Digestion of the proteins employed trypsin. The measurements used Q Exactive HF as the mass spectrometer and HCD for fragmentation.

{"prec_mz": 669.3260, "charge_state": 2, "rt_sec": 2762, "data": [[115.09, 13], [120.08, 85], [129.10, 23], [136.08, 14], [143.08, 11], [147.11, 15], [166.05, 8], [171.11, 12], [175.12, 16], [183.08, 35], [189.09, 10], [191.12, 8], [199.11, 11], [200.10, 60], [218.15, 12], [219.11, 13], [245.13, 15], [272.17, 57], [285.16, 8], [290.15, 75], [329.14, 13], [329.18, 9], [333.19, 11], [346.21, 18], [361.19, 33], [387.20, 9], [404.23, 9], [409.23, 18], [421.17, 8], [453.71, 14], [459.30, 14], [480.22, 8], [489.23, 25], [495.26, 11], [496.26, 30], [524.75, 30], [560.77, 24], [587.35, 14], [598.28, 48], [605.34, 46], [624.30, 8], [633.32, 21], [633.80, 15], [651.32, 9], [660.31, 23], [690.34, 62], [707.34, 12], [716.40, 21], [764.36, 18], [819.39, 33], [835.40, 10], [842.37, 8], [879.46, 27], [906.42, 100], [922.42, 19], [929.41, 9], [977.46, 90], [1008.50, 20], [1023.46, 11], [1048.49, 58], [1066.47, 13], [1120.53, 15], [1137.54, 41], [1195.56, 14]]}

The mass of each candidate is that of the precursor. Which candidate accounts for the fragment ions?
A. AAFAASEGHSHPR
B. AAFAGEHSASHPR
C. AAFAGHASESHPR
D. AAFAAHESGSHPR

A, i.e. AAFAASEGHSHPR.

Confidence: almost certain
Fragment assignments:
115.09,a2+
120.08,immonium F
143.08,b2+
175.12,y1+
191.12,internal AF-CO
219.11,internal AF
272.17,y2+
290.15,b3+
333.19,a4+
361.19,b4+
409.23,y3+
453.71,y8++
480.22,y9-H2O++
489.23,y9++
496.26,y4+
524.75,y10++
598.28,y11++
633.32,y5+
633.80,y12++
660.31,precursor-H2O++
690.34,y6+
819.39,y7+
842.37,b9+
906.42,y8+
929.41,b10+
977.46,y9+
1048.49,y10+
1066.47,b11+
1195.56,y11+